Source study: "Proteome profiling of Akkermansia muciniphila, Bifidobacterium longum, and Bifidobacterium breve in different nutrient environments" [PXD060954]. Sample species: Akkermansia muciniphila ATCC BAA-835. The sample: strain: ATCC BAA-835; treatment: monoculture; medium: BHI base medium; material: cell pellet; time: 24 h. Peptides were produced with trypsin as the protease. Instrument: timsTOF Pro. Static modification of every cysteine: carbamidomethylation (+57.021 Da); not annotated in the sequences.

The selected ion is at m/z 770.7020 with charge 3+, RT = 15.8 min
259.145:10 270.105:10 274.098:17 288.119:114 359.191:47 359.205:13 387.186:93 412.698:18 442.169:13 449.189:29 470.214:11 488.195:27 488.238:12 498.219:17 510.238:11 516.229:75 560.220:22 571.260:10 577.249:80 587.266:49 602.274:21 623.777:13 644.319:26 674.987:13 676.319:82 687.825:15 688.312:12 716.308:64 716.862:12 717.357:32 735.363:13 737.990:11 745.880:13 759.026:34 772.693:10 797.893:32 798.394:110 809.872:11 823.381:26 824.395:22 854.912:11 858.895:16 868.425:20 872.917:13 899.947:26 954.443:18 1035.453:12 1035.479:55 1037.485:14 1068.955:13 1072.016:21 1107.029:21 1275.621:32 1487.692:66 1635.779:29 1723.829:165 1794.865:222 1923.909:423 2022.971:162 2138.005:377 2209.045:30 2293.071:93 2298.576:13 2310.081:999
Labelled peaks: y3 +NCR = 449.189, y4 +Q = 577.249, y5 +V = 676.319, y6 +F = 823.381, y10 = 1275.621, y12++ +YR = 797.893, y13 +E = 1723.829, y14 +A = 1794.865, y15 +E = 1923.909, y16 +V = 2022.971, y17 +D = 2138.005, y18 +A = 2209.045, b3 +TAD = 288.119, b4 +V = 387.186, b5 +E = 516.229, b6 +A = 587.266, b7 +E = 716.308, b9 +YR = 1035.479, y4-NH3 = 560.220, b3-H2O = 270.105, b5-H2O = 498.219, a4 = 359.191, a7 = 688.312, prec = 2310.081
Best candidate: TADVEAEYRPNQLFVQNCR
Reliability: 99%
PTMs: only the fixed ones; Molecular formula: C98H152N30O33S; Precursor mass error: -0.7 ppm; Explained intensity: 78%; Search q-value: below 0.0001; From protein: Uncharacterized protein (Amuc_1828, B2UN35); Protein positions: 581-599; Organism: Akkermansia muciniphila; Order not shown by the fragments: Y8-R9, P10-L13, N17-R19